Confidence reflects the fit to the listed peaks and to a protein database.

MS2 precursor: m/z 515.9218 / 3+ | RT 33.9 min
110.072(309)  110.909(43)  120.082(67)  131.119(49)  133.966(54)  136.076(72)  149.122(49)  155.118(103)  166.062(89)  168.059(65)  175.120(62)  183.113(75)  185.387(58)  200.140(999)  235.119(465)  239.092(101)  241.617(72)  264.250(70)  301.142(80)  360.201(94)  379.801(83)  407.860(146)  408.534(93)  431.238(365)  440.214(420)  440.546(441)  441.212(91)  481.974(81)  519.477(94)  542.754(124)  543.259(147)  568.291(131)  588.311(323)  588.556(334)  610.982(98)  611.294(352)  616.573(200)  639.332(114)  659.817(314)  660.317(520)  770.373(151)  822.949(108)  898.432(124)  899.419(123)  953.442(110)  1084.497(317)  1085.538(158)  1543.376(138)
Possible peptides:
1. NIPHWQMAHAQGR (confidence 99%)
Theoretical neutral mass: 1544.7419 Da
Intensity explained: 60%
Bonds covered: 10 of 12
Assignments:
  175.120 y1
  360.201 y3
  431.238 y4
  568.291 y5
  639.332 y6
  770.373 y7
  898.432 y8
  1084.497 y9
  542.754 y9++
  611.294 y10++
  407.860 y10+++
  659.817 y11++
  440.214 y11+++
  441.212 y8-NH3++
  200.140 a2
  235.119 int PH
  110.072 H immonium
  440.546 y11+++ isotope
  543.259 y9++ isotope

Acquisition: Sample source (organism): Homo sapiens. MS2 fragmentation method: HCD.